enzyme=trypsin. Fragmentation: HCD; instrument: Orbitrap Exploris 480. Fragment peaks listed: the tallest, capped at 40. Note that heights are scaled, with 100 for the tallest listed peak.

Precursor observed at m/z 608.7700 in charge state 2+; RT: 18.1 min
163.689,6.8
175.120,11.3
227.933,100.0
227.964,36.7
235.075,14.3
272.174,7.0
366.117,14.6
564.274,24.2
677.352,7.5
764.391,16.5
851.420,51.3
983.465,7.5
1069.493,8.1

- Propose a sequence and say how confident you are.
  {"M(+15.99)SMSSISSGSAR": 0.98}

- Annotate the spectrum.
  175.120 = y1, 235.075 = b2, 366.117 = b3, 564.274 = y6, 677.352 = y7, 764.391 = y8, 851.420 = y9, 1069.493 = y11

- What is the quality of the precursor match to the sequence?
  Theoretical m/z 608.7685; mass error +2.5 ppm.